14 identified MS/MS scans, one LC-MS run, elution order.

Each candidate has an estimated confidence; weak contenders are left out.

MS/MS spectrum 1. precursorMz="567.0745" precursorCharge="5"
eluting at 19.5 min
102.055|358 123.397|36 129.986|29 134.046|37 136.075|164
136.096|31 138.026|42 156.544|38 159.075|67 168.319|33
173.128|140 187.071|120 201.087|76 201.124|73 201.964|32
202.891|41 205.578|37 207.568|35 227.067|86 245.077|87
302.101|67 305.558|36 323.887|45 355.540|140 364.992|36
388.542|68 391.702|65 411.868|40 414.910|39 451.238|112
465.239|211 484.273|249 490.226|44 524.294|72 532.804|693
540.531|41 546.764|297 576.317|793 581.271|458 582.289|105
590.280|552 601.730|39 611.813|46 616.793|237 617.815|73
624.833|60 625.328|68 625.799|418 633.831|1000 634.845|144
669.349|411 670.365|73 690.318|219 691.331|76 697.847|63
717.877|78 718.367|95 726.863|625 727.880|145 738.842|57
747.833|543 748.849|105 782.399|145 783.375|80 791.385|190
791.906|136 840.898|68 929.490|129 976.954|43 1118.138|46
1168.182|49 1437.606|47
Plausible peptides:
1. SLSHRSGGFYSAEDADSPPERGQRPK (highly likely)
Chemical formula: C119H183N39O42 | Precursor mass error: -0.8 ppm | Bond coverage: 12 of 25 | Protein match: Spermatogenesis-associated protein 20 (SPATA20, Q8TB22)
Interpreted peaks: {"484.273": "y8^2", "532.804": "y9^2", "355.540": "y9^3", "576.317": "y10^2", "633.831": "y11^2", "669.349": "y12^2", "726.863": "y13^2", "791.385": "y14^2", "201.124": "b2", "782.399": "b8", "391.702": "b8^2", "465.239": "b9^2", "546.764": "b10^2", "590.280": "b11^2", "625.799": "b12^2", "690.318": "b13^2", "747.833": "b14^2", "524.294": "y9-NH3^2", "624.833": "y11-H2O^2", "581.271": "b11-H2O^2", "616.793": "b12-H2O^2", "173.128": "a2", "159.075": "SA internal", "187.071": "DA internal", "201.087": "AE internal", "227.067": "ED-H2O internal", "245.077": "ED internal", "102.055": "immonium E", "136.075": "immonium Y"}

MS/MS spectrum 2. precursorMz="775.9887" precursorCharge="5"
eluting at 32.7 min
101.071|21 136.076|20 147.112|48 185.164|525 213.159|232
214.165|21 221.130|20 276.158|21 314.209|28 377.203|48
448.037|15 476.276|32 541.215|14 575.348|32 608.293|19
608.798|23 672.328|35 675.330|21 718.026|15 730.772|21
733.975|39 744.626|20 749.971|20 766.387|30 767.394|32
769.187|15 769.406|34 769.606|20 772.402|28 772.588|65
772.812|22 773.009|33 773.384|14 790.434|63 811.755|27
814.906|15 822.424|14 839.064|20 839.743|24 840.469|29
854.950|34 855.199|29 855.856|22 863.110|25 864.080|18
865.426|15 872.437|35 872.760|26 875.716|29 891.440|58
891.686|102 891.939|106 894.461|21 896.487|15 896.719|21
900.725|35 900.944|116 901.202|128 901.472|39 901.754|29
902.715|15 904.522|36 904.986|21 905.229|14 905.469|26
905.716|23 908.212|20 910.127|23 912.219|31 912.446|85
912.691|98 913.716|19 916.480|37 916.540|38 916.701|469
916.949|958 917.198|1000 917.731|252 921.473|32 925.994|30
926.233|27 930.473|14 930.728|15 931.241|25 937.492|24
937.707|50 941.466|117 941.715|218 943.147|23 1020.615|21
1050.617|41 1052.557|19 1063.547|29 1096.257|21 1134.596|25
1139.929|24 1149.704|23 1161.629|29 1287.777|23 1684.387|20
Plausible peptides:
1. LVTFENVRM[Oxidation]PSHQGAEQQQQQHHVFISQVVTEK (highly likely)
Chemical formula: C168H263N51O53S | Precursor mass error: -2.6 ppm | Bond coverage: 9 of 32 | Protein match: Protein transport protein Sec31A (SEC31A, O94979)
Interpreted peaks: {"147.112": "y1", "276.158": "y2", "377.203": "y3", "476.276": "y4", "575.348": "y5", "790.434": "y7", "213.159": "b2", "314.209": "b3", "864.080": "b22^3", "185.164": "a2", "772.402": "prec-H2O^5", "772.588": "prec-NH3^5", "101.071": "immonium Q"}

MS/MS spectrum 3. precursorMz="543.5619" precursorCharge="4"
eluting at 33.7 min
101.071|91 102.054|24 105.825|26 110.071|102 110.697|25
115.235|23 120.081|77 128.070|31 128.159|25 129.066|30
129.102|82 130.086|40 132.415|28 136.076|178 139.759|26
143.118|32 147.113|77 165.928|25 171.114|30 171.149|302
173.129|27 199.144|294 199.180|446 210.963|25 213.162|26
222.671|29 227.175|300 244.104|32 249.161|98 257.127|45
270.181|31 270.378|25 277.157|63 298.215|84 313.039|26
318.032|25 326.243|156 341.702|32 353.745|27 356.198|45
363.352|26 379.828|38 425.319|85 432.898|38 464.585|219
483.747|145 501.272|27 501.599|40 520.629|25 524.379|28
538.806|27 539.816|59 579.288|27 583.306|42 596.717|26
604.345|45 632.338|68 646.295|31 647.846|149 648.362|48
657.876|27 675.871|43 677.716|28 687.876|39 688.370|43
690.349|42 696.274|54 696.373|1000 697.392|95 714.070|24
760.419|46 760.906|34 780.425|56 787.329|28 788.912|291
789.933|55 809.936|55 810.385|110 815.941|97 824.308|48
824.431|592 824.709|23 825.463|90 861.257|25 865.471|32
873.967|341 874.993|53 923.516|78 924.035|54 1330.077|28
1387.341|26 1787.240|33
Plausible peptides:
1. LIVVVAGQPSEVRSSQFARK (highly likely)
Chemical formula: C96H163N29O28 | Precursor mass error: -1.7 ppm | Bond coverage: 9 of 19 | Protein match: Neurobeachin-like protein 2 (NBEAL2, Q6ZNJ1)
Interpreted peaks: {"147.113": "y1", "539.816": "y9^2", "647.846": "y11^2", "696.373": "y12^2", "464.585": "y12^3", "788.912": "y14^2", "824.431": "y15^2", "873.967": "y16^2", "227.175": "b2", "326.243": "b3", "524.379": "b5", "129.102": "y1-H2O", "130.086": "y1-NH3", "199.180": "a2", "129.066": "AG internal", "143.118": "VA-CO internal", "171.114": "VA internal", "171.149": "VV-CO internal", "199.144": "VV internal", "213.162": "IV internal", "257.127": "AGQ internal", "270.181": "VVA internal", "298.215": "VVV internal", "101.071": "immonium Q", "102.054": "immonium E", "120.081": "immonium F"}

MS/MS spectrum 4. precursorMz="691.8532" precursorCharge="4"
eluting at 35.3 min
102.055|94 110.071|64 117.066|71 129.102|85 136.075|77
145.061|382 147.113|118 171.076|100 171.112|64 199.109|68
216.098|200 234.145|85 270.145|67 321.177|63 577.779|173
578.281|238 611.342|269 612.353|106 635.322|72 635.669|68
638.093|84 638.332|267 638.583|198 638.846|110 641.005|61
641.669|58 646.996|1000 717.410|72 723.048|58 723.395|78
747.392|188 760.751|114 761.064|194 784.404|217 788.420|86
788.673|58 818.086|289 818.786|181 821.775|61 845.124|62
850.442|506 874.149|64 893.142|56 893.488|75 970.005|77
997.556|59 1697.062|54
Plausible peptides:
1. SGAPTALLDPRSYHTYGRTSAAAVSSK (highly likely)
Chemical formula: C119H190N36O40 | Precursor mass error: -3.7 ppm | Bond coverage: 9 of 26 | Protein match: Dedicator of cytokinesis protein 8 (DOCK8, Q8NF50)
Interpreted peaks: {"147.113": "y1", "234.145": "y2", "321.177": "y3", "970.005": "y18^2", "646.996": "y18^3", "818.086": "y23^3", "850.442": "y24^3", "893.142": "y26^3", "145.061": "b2", "216.098": "b3", "784.404": "b15^2", "129.102": "y1-H2O", "117.066": "a2", "171.112": "AV internal", "199.109": "PT internal", "270.145": "APT internal", "611.342": "PTALLD internal", "110.071": "immonium H", "136.075": "immonium Y"}

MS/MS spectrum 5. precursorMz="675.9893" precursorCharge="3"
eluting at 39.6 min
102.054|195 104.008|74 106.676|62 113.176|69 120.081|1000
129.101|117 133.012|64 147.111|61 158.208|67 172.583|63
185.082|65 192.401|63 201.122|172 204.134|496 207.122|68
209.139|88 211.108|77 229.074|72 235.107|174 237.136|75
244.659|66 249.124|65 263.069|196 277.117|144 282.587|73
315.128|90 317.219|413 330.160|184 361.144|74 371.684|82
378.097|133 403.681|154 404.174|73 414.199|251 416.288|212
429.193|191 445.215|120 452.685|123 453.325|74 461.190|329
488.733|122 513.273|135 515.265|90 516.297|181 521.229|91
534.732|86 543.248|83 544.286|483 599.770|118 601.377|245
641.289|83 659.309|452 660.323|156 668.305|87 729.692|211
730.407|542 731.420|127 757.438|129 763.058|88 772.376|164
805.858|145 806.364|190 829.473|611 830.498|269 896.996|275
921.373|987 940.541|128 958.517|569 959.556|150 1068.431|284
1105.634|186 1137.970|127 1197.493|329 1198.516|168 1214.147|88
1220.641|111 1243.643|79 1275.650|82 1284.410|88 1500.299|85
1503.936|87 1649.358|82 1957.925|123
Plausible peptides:
1. SRSNVDM[Oxidation]DFEVENAVLGK (almost certain)
Chemical formula: C84H136N24O32S | Precursor mass error: -0.6 ppm | Bond coverage: 13 of 17 | Protein match: Coagulation factor XIII A chain (F13A1, P00488)
Interpreted peaks: {"147.111": "y1", "204.134": "y2", "317.219": "y3", "416.288": "y4", "601.377": "y6", "730.407": "y7", "829.473": "y8", "958.517": "y9", "445.215": "b4", "544.286": "b5", "659.309": "b6", "330.160": "b6^2", "403.681": "b7^2", "921.373": "b8", "461.190": "b8^2", "1068.431": "b9", "534.732": "b9^2", "1197.493": "b10", "129.101": "y1-H2O", "641.289": "b6-H2O", "452.685": "b8-NH3^2", "249.124": "FE-CO internal", "263.069": "DM[Oxidation] internal", "277.117": "FE internal", "315.128": "ENA internal", "378.097": "DM[Oxidation]D internal", "414.199": "VENA internal", "102.054": "immonium E", "120.081": "immonium F"}

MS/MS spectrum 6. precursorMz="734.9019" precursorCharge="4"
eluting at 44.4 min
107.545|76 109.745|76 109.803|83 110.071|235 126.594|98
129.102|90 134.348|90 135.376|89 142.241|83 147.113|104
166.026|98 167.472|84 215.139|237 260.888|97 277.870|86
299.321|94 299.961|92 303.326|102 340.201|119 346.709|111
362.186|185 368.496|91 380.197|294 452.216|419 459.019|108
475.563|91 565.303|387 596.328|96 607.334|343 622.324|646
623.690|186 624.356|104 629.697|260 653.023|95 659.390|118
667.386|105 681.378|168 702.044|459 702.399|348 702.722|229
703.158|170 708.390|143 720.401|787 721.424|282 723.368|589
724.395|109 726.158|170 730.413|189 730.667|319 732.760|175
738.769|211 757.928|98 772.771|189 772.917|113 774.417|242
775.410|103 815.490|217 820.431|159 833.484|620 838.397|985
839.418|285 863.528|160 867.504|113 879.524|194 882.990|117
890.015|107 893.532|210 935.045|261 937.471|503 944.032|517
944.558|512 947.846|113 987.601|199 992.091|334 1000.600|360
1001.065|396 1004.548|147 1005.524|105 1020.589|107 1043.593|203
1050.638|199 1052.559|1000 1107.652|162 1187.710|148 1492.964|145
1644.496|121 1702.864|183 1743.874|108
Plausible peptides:
1. ELHINLIPNKQDRTLTIVDTGIGM[Oxidation]TK (highly likely)
Chemical formula: C127H218N36O41S | Precursor mass error: -0.5 ppm | Bond coverage: 12 of 25 | Protein match: Heat shock protein HSP 90-alpha (HSP90AA1, P07900)
Interpreted peaks: {"147.113": "y1", "452.216": "y4", "565.303": "y5", "622.324": "y6", "723.368": "y7", "362.186": "y7^2", "838.397": "y8", "937.471": "y9", "1052.559": "y19^2", "702.044": "y19^3", "380.197": "b3", "720.401": "b6", "833.484": "b7", "708.390": "b12^2", "944.032": "b16^2", "629.697": "b16^3", "667.386": "b17^3", "129.102": "y1-H2O", "702.399": "b6-H2O", "815.490": "b7-H2O", "215.139": "a2", "730.413": "prec-H2O^4", "340.201": "PNK internal", "110.071": "immonium H", "730.667": "prec-H2O^4+i"}

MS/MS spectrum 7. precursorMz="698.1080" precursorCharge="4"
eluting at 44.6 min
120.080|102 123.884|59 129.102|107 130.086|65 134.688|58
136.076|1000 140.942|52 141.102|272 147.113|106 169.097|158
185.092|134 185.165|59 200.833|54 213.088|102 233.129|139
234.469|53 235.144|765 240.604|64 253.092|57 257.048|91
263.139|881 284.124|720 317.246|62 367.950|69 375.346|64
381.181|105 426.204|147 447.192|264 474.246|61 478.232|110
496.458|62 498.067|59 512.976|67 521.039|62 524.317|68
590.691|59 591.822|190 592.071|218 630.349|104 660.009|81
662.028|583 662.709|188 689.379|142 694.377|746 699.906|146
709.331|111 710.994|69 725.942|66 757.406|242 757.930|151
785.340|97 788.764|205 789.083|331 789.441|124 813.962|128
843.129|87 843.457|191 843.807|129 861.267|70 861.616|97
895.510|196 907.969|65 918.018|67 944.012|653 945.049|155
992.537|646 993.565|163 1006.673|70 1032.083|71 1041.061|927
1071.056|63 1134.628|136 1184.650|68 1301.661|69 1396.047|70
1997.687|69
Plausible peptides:
1. VYYPADPPPYIDGIRINSPHYLTK (highly likely)
Chemical formula: C132H193N31O36 | Precursor mass error: -7.0 ppm | Bond coverage: 10 of 23 | Protein match: Calpain-7 (CAPN7, Q9Y6W3)
Interpreted peaks: {"147.113": "y1", "524.317": "y4", "699.906": "y12^2", "757.406": "y13^2", "813.962": "y14^2", "944.012": "y16^2", "992.537": "y17^2", "662.028": "y17^3", "1041.061": "y18^2", "694.377": "y18^3", "788.764": "y21^3", "263.139": "b2", "426.204": "b3", "709.331": "b6", "129.102": "y1-H2O", "130.086": "y1-NH3", "235.144": "a2", "141.102": "PA-CO internal", "169.097": "PA internal", "185.092": "SP internal", "213.088": "DP internal", "284.124": "PAD internal", "381.181": "PADP internal", "478.232": "PADPP internal", "136.076": "immonium Y"}

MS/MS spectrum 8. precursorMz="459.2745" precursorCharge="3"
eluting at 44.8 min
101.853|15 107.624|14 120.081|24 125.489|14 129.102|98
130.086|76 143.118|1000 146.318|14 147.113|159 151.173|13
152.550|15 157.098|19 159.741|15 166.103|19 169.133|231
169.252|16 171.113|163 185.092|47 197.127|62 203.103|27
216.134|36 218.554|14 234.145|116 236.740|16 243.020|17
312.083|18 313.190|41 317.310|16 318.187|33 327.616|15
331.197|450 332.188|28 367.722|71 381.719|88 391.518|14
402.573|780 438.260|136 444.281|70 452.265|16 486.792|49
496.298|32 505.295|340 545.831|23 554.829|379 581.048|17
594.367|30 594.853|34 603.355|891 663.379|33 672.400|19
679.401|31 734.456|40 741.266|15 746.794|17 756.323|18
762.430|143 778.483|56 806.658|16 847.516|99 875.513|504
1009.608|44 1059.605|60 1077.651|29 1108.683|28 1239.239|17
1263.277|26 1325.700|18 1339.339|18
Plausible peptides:
1. GIPVYRFVLPSK (almost certain)
Chemical formula: C67H106N16O15 | Precursor mass error: -0.5 ppm | Bond coverage: 7 of 11 | Protein match: Platelet glycoprotein 4 (CD36, P16671)
Interpreted peaks: {"147.113": "y1", "234.145": "y2", "331.197": "y3", "166.103": "y3^2", "444.281": "y4", "505.295": "y8^2", "554.829": "y9^2", "603.355": "y10^2", "402.573": "y10^3", "171.113": "b2", "129.102": "y1-H2O", "130.086": "y1-NH3", "216.134": "y2-H2O", "313.190": "y3-H2O", "157.098": "y3-H2O^2", "143.118": "a2", "169.133": "PV-CO internal", "185.092": "PS internal", "197.127": "PV internal", "762.430": "PVYRFV internal", "120.081": "immonium F"}

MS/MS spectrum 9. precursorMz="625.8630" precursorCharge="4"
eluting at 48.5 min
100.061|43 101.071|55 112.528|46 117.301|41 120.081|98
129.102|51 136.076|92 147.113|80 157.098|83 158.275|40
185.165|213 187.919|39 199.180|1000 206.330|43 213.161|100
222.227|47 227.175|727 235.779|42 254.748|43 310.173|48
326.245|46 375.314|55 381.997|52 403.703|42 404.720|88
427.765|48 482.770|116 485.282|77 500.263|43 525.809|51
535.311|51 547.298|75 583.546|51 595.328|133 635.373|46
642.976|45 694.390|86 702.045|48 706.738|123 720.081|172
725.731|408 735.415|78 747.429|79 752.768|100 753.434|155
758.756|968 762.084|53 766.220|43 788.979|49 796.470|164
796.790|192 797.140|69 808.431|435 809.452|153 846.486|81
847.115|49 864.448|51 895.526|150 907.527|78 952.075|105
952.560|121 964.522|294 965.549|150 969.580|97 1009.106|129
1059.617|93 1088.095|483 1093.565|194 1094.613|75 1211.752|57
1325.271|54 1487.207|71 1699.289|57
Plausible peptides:
1. ILVGTNLVRLSQLEGVNVERYK (highly likely)
Chemical formula: C111H190N32O33 | Precursor mass error: +2.2 ppm | Bond coverage: 10 of 21 | Protein match: Vacuolar protein sorting-associated protein 35 (VPS35, Q96QK1)
Interpreted peaks: {"147.113": "y1", "310.173": "y2", "595.328": "y4", "694.390": "y5", "808.431": "y6", "404.720": "y6^2", "964.522": "y8", "482.770": "y8^2", "1093.565": "y9", "706.738": "y18^3", "1088.095": "y19^2", "725.731": "y19^3", "758.756": "y20^3", "227.175": "b2", "326.245": "b3", "129.102": "y1-H2O", "895.526": "b17-NH3^2", "199.180": "a2", "157.098": "VG internal", "185.165": "LV-CO internal", "213.161": "LV internal", "485.282": "RLSQ internal", "101.071": "immonium Q", "136.076": "immonium Y"}

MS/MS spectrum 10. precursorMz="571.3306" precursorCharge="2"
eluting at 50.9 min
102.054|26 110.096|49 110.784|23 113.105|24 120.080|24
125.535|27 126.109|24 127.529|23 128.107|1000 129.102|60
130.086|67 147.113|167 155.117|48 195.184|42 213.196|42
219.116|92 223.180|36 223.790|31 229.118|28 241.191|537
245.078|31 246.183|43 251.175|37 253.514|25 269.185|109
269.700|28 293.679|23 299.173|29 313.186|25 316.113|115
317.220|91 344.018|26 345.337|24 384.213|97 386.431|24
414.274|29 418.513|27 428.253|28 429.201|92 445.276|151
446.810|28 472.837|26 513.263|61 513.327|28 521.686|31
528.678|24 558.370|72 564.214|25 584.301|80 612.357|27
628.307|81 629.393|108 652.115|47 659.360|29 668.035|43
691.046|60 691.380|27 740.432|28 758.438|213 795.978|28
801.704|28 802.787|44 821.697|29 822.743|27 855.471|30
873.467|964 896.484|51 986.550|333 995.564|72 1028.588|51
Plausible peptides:
1. [Acetyl]-LLDEAIQAVK (highly likely)
Chemical formula: C51H88N12O17 | Precursor mass error: +6.7 ppm | Bond coverage: 9 of 9 | Protein match: Vacuolar protein sorting-associated protein 35 (VPS35, Q96QK1)
Interpreted peaks: {"147.113": "y1", "246.183": "y2", "317.220": "y3", "445.276": "y4", "558.370": "y5", "629.393": "y6", "758.438": "y7", "873.467": "y8", "986.550": "y9", "269.185": "b2", "384.213": "b3", "513.263": "b4", "584.301": "b5", "896.484": "b8", "129.102": "y1-H2O", "130.086": "y1-NH3", "428.253": "y4-NH3", "740.432": "y7-H2O", "855.471": "y8-H2O", "251.175": "b2-H2O", "128.107": "a1", "241.191": "a2", "229.118": "LD internal", "245.078": "DE internal", "299.173": "QAV internal", "313.186": "AIQ internal", "316.113": "DEA internal", "429.201": "LDEA internal", "102.054": "immonium E"}

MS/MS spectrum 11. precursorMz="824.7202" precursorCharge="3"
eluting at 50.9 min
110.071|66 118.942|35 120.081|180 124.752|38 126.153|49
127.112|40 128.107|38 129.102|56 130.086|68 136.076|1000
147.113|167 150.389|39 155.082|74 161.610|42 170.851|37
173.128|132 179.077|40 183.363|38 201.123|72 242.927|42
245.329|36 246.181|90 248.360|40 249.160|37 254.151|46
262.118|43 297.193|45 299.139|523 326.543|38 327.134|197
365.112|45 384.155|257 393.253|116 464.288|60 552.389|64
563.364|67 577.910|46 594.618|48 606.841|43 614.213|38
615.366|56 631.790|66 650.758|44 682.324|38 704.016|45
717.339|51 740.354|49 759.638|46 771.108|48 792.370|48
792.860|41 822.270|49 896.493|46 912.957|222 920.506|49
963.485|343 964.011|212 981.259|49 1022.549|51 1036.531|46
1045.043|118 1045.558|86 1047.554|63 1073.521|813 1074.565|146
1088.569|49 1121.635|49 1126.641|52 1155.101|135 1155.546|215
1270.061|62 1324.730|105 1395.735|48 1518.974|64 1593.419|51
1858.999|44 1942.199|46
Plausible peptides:
1. YYGYTGAFRC[Carbamidomethyl]LAENAGDVAFVK (highly likely)
Chemical formula: C113H162N28O33S | Precursor mass error: -7.8 ppm | Bond coverage: 9 of 21 | Protein match: Lactotransferrin (LTF, P02788)
Interpreted peaks: {"147.113": "y1", "246.181": "y2", "393.253": "y3", "464.288": "y4", "563.364": "y5", "912.957": "y17^2", "963.485": "y18^2", "1073.521": "y20^2", "327.134": "b2", "384.155": "b3", "129.102": "y1-H2O", "130.086": "y1-NH3", "299.139": "a2", "120.081": "immonium F", "136.076": "immonium Y"}

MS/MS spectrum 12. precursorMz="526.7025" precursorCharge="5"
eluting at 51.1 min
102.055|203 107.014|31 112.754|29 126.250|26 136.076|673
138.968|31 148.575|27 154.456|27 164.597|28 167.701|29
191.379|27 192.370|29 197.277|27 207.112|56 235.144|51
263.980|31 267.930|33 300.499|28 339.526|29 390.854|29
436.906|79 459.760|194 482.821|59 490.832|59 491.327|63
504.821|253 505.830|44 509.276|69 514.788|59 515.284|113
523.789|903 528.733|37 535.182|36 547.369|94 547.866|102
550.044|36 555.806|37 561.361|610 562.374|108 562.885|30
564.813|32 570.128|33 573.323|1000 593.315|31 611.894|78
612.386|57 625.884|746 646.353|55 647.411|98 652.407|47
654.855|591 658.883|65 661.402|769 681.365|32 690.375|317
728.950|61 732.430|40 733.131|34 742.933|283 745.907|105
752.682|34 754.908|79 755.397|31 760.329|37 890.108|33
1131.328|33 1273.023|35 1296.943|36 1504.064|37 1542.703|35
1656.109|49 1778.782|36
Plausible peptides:
1. DRLLLIRGALEAYVQSVRSREGK (highly likely)
Chemical formula: C114H197N37O34 | Precursor mass error: -2.4 ppm | Bond coverage: 7 of 22 | Protein match: Conserved oligomeric Golgi complex subunit 5 (COG5, Q9UP83)
Interpreted peaks: {"459.760": "y8^2", "523.789": "y9^2", "573.323": "y10^2", "654.855": "y11^2", "436.906": "y11^3", "690.375": "y12^2", "504.821": "b9^2", "561.361": "b10^2", "625.884": "b11^2", "661.402": "b12^2", "742.933": "b13^2", "514.788": "y9-H2O^2", "564.813": "y10-NH3^2", "681.365": "y12-H2O^2", "102.055": "immonium E", "136.076": "immonium Y"}

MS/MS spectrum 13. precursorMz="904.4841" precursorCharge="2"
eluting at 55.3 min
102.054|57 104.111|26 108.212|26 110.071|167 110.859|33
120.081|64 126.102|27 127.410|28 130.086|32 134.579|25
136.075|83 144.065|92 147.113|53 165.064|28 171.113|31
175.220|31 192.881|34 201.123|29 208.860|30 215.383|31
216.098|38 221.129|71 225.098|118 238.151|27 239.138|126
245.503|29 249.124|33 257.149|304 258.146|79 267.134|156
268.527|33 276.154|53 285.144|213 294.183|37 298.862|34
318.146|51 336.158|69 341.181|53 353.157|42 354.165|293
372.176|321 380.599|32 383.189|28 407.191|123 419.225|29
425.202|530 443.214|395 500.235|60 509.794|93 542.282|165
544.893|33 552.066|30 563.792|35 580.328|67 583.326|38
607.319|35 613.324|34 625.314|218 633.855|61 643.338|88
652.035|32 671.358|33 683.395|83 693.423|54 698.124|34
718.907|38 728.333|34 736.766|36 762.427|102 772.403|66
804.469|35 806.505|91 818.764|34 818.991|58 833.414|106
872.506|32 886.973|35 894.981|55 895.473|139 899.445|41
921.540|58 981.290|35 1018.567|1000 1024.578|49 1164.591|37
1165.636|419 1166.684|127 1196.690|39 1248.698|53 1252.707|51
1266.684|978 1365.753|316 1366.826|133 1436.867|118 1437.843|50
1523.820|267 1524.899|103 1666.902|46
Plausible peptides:
1. [Acetyl]-ELSAVTFPDIIRNYK (almost certain)
Chemical formula: C83H130N20O25 | Precursor mass error: +1.1 ppm | Bond coverage: 7 of 14 | Protein match: Signal transducer and activator of transcription 1-alpha/beta (STAT1, P42224)
Interpreted peaks: {"147.113": "y1", "1018.567": "y8", "509.794": "y8^2", "1165.636": "y9", "583.326": "y9^2", "1266.684": "y10", "1365.753": "y11", "718.907": "y12^2", "1523.820": "y13", "285.144": "b2", "372.176": "b3", "443.214": "b4", "542.282": "b5", "130.086": "y1-NH3", "407.191": "y3-NH3", "267.134": "b2-H2O", "354.165": "b3-H2O", "425.202": "b4-H2O", "625.314": "b6-H2O", "144.065": "a1", "257.149": "a2", "895.473": "prec-H2O^2", "171.113": "AV internal", "201.123": "LS internal", "221.129": "TF-CO internal", "249.124": "TF internal", "258.146": "SAV internal", "102.054": "immonium E", "120.081": "immonium F", "136.075": "immonium Y"}

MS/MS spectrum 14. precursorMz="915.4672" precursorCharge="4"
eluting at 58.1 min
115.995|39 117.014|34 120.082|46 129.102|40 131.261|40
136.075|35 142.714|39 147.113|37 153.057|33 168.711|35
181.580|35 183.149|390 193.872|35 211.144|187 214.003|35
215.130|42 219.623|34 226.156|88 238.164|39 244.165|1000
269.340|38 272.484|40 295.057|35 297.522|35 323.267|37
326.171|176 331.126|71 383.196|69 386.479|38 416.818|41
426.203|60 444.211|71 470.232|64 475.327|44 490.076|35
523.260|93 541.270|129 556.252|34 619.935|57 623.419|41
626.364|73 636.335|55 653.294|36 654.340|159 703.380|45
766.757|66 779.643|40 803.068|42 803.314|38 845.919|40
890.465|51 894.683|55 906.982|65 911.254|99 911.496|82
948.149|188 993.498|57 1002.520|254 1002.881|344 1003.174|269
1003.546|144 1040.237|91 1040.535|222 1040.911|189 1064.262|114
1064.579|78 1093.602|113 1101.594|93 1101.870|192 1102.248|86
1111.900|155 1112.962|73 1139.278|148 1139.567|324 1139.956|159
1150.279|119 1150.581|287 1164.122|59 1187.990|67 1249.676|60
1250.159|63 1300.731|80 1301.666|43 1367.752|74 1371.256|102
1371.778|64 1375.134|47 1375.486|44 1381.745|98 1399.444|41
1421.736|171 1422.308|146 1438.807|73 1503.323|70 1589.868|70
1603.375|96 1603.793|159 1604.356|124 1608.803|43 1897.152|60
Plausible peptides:
1. PLDGSALYTGSALDFVRNNLFTSSAGYRAAEGIPK (highly likely)
Chemical formula: C163H252N44O52 | Precursor mass error: -0.8 ppm | Bond coverage: 9 of 34 | Protein match: Collagen alpha-3(VI) chain (COL6A3, P12111)
Interpreted peaks: {"147.113": "y1", "244.165": "y2", "1421.736": "y27^2", "948.149": "y27^3", "1002.520": "y28^3", "1111.900": "y32^3", "211.144": "b2", "326.171": "b3", "383.196": "b4", "470.232": "b5", "541.270": "b6", "654.340": "b7", "129.102": "y1-H2O", "226.156": "y2-H2O", "523.260": "b6-H2O", "636.335": "b7-H2O", "183.149": "a2", "331.126": "DGSA internal", "120.082": "immonium F", "136.075": "immonium Y"}

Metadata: The sample comes from Homo sapiens. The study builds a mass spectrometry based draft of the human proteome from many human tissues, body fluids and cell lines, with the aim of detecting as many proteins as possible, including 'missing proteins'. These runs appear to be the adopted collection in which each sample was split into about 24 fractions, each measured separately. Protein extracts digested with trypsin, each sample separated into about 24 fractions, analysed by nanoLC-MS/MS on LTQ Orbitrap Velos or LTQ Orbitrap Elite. For digestion, trypsin was used. The data were collected using HCD fragmentation.